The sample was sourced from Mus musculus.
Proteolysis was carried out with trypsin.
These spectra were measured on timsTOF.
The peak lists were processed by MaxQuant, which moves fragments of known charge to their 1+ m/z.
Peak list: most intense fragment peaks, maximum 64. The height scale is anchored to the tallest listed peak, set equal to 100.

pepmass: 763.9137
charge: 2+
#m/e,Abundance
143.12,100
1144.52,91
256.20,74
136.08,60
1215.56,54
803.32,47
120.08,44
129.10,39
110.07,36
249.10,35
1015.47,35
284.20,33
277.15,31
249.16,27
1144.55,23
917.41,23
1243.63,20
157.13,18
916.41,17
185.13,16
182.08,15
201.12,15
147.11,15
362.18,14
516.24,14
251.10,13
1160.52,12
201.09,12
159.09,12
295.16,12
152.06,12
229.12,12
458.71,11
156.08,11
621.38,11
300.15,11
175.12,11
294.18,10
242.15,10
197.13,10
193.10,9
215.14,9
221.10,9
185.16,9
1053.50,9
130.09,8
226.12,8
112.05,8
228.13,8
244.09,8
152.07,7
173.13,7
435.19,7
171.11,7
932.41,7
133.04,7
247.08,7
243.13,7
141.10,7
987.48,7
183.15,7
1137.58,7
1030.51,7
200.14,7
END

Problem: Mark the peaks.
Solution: 147.11 = y1, 294.18 = y2, 1030.51 = y9, 1144.55 = y10, 1243.63 = y11, 171.11 = b1, 284.20 = b2, 129.10 = y1-18, 130.09 = y1-17, 277.15 = y2-17, 143.12 = a1, 256.20 = a2, 120.08 = imm. F, 136.08 = imm. Y

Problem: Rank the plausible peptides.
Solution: [+57.0215]-ILVNSQYTASVFK - 85%

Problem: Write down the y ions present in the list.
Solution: y1, y2, y9, y10 and y11.

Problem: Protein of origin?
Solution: Alpha-1,3/1,6-mannosyltransferase ALG2 (Alg2, Q9DBE8), residues 173 to 185.

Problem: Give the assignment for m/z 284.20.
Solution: The signal at m/z 284.20 is annotated b2: the first 2 residues (IL), charge 1+.